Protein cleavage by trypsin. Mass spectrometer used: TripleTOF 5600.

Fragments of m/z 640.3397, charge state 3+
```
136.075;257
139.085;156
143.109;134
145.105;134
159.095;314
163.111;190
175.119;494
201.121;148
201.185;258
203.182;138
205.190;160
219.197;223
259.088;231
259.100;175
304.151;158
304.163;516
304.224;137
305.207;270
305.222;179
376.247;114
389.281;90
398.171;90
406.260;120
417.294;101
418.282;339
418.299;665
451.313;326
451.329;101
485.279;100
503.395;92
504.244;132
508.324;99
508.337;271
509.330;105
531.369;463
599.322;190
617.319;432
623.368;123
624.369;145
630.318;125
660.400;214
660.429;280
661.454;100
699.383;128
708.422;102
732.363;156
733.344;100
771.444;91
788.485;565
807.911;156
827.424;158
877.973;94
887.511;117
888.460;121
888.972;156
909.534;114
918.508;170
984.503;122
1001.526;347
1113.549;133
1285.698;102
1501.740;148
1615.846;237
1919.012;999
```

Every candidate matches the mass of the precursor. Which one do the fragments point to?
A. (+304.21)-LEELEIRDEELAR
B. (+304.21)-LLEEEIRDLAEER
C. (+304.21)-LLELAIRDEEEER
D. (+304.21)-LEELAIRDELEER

Selected: B, (+304.21)-LLEEEIRDLAEER. Matched b and y ions: 8 for A, 12 for B, 6 for C and 4 for D.

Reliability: very high
Peak assignments: 175.12 -> y1, 304.16 -> y2, 418.30 -> b1, 503.40 -> a2, 504.24 -> y4, 599.32 -> y5-H2O, 617.32 -> y5, 630.32 -> y10++, 660.43 -> b3, 732.36 -> y6, 771.44 -> b4-H2O, 888.46 -> y7, 918.51 -> b5, 984.50 -> y8-NH3, 1001.53 -> y8, 1113.55 -> y9-NH3, 1285.70 -> b8-NH3, 1501.74 -> y12